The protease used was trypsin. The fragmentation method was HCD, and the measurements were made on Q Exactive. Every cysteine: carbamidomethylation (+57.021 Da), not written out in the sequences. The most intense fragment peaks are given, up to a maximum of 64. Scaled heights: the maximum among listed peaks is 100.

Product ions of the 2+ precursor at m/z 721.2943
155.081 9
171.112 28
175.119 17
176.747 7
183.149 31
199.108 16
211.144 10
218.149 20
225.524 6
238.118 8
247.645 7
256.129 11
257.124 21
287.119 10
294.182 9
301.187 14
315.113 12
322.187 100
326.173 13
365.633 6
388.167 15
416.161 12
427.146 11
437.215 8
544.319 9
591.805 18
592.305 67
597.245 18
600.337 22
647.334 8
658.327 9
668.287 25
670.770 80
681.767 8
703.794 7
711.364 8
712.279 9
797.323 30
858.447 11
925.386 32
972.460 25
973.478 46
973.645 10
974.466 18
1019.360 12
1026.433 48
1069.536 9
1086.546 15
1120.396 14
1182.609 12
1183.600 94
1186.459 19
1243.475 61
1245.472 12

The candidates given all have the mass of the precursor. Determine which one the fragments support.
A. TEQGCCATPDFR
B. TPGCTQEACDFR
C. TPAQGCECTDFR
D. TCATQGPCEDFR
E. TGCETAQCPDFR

Answer: B

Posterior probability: 0.99
Identified fragments: 155.081 internal PG, 171.112 a2, 175.119 y1, 199.108 b2, 238.118 b3-H2O, 256.129 b3, 315.113 internal PGC, 322.187 y2, 388.167 a4, 416.161 b4, 437.215 y3, 597.245 y4, 668.287 y5, 670.770 y11 2+, 797.323 y6, 925.386 y7, 1026.433 y8, 1120.396 b10, 1186.459 y9, 1243.475 y10